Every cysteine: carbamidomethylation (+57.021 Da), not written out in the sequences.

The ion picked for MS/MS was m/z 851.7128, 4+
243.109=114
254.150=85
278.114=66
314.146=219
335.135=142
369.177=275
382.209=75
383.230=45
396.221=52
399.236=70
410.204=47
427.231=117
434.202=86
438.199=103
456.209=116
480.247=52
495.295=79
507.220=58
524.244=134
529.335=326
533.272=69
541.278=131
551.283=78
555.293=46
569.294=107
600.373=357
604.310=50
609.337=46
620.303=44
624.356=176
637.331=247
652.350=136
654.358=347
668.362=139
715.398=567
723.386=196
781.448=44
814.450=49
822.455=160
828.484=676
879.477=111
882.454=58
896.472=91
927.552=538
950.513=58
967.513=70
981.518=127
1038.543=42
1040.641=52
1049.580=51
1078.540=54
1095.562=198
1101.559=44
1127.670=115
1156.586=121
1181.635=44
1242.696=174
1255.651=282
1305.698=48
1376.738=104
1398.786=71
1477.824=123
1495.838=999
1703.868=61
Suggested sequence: GGQAINLPMVGGPIAVGYNVPGVDSLVLDAPTLAK (very strong)
Modified residues: none
Molecular formula: C153H251N39O46S
Mass error: -0.0 ppm
Bonds covered: 21 of 34
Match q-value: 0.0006
Source protein: Phosphate-binding protein (pstS1, A0ABY3Z5U7)
Organism: Streptomyces rimosus
Precursor neutral mass: 3402.822 Da
Stretches of unproven order: G1-Q3, P8-M9, P13-I14, V16-V20, G22-V23, P31-K35
Fragment annotation:
243.109=114 "b3"
254.150=85 "internal VPG"
278.114=66 "internal YN"
314.146=219 "b4"
335.135=142 "internal GYN"
369.177=275 "internal PGVD"
382.209=75 "unknown"
383.230=45 "internal APTL"
396.221=52 "unknown"
399.236=70 "a5"
410.204=47 "b5-NH3"
427.231=117 "b5"
434.202=86 "internal VGYN"
438.199=103 "unknown"
456.209=116 "internal PGVDS"
480.247=52 "unknown"
495.295=79 "unknown"
507.220=58 "unknown"
524.244=134 "b6-NH3"
529.335=326 "y5"
533.272=69 "unknown"
541.278=131 "b6"
551.283=78 "unknown"
555.293=46 "unknown"
569.294=107 "internal PGVDSL"
600.373=357 "y6"
604.310=50 "unknown"
609.337=46 "unknown"
620.303=44 "unknown"
624.356=176 "unknown"
637.331=247 "b7-NH3"
652.350=136 "unknown"
654.358=347 "b7"
668.362=139 "unknown"
715.398=567 "y7"
723.386=196 "unknown"
781.448=44 "unknown"
814.450=49 "unknown"
822.455=160 "unknown"
828.484=676 "y8"
879.477=111 "unknown"
882.454=58 "b9"
896.472=91 "unknown"
927.552=538 "y9"
950.513=58 "unknown"
967.513=70 "unknown"
981.518=127 "b10"
1038.543=42 "b11"
1040.641=52 "y10"
1049.580=51 "unknown"
1078.540=54 "b12-NH3"
1095.562=198 "b12"
1101.559=44 "unknown"
1127.670=115 "y11"
1156.586=121 "unknown"
1181.635=44 "unknown"
1242.696=174 "y12"
1255.651=282 "unknown"
1305.698=48 "b14"
1376.738=104 "b15"
1398.786=71 "y14"
1477.824=123 "y15-H2O"
1495.838=999 "y15"
1703.868=61 "unknown"

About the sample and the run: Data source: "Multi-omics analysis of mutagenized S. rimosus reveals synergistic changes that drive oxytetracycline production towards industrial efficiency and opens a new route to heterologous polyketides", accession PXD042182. The analysed material came from Streptomyces rimosus subsp. rimosus. Proteins were proteolysed with trypsin. Acquisition instrument: Q Exactive HF. Processing: isotope clusters collapsed and converted to charge 1; other peaks left as measured.